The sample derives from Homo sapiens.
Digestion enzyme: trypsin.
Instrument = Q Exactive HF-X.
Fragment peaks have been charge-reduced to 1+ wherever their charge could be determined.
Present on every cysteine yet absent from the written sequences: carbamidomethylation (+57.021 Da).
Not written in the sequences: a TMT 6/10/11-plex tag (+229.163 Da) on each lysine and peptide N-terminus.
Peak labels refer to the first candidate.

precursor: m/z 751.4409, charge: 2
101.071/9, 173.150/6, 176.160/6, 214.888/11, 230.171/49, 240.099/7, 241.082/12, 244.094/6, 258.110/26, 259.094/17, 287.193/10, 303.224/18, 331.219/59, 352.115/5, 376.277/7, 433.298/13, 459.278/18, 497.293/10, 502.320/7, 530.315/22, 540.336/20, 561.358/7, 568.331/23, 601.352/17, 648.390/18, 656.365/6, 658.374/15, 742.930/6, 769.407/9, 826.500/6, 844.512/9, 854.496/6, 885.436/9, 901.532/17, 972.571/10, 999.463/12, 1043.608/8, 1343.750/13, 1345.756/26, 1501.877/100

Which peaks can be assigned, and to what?
376.277 y1 | 433.298 y2 | 561.358 y3 | 648.390 y4 | 844.512 y6 | 901.532 y7 | 972.571 y8 | 1043.608 y9 | 331.219 b1 | 459.278 b2 | 530.315 b3 | 601.352 b4 | 658.374 b5 | 854.496 b7 | 826.500 y6-H2O | 303.224 a1 | 502.320 a3 | 742.930 precursor-NH3++ | 1501.877 precursor | 101.071 imm(Q) | 230.171 cleaved tag

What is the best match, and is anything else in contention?
TQAAGPVSQGK
Est. probability: 99%

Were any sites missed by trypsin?
Missed cleavages: none.

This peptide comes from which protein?
Histone acetyltransferase p300 (EP300, Q09472), residues 1890 to 1900.